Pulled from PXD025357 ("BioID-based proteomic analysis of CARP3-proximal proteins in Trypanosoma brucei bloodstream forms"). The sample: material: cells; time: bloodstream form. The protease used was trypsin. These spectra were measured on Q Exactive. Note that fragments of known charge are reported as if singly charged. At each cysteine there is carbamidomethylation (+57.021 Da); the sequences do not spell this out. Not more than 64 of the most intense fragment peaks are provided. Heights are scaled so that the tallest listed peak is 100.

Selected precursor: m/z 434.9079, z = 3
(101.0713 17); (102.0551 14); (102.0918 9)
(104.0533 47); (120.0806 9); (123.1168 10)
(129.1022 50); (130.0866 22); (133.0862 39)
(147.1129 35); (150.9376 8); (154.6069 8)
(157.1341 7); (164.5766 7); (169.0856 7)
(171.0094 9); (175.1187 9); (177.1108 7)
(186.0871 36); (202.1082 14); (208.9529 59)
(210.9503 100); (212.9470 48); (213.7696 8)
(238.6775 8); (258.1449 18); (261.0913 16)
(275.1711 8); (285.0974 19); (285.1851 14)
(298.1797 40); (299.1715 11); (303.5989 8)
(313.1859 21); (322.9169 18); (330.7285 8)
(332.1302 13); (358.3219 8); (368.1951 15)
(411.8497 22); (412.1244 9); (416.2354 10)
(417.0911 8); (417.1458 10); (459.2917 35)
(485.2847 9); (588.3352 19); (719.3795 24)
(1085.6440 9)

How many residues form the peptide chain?
Number of residues: 12.

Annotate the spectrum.
101.0713 imm. Q
102.0551 imm. E
104.0533 imm. M
129.1022 y1-H2O
130.0866 y1-NH3
147.1129 y1
186.0871 b2
258.1449 y2-NH3
275.1711 y2
299.1715 b3
313.1859 int ALQ
332.1302 int MEA
368.1951 b4-H2O
459.2917 y4
588.3352 y5
719.3795 y6

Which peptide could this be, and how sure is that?
NALSVVMEALQK (0.99)

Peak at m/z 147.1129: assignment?
Assignment for m/z 147.1129: y1, i.e. the last residue (K), charge 1+.

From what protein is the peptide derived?
T-complex protein 1 subunit eta (Tb09.211.2570, Q38DP9), residues 126 to 137.

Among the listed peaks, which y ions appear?
y1, y2, y4, y5 and y6.

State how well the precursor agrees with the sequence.
The m/z calculates to 434.9077, so the error is +0.4 ppm.